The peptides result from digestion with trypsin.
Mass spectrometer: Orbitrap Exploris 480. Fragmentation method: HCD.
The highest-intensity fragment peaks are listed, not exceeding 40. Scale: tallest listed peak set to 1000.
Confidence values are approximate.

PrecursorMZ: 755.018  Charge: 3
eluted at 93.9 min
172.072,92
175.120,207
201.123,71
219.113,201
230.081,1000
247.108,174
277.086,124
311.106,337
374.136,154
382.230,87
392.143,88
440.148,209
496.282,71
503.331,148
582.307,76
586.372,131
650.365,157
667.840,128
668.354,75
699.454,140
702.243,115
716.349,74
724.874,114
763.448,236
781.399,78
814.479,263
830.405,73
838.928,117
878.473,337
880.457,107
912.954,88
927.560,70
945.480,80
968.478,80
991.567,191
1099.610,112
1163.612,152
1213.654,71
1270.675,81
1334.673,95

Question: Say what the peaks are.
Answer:
175.120,y1
503.331,y4
650.365,y5
763.448,y6
382.230,y6^2
878.473,y7
991.567,y8
496.282,y8^2
1163.612,y10
582.307,y10^2
1334.673,y12
667.840,y12^2
781.399,y14^2
838.928,y15^2
311.106,b2
440.148,b3
702.243,b5
699.454,y6-64
814.479,y7-64
927.560,y8-64
1099.610,y10-64
1213.654,y11-64
1270.675,y12-64
716.349,y13-17^2
830.405,y15-17^2
247.108,b2-64
172.072,int NG
201.123,int SL
277.086,int M[Oxidation]E
374.136,int EFD-18
392.143,int EFD

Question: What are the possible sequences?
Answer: YM[Oxidation]EFDLNGNGDIDIM[Oxidation]SLKR
Confidence: 99%
Close rivals: none close

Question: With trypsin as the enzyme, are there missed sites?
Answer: Cleavage was missed after K18, for a total of 1.

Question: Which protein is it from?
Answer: Allograft inflammatory factor 1 (Aif1, O70200), residues 54 to 72 (not unique: other genes encoding it, 1).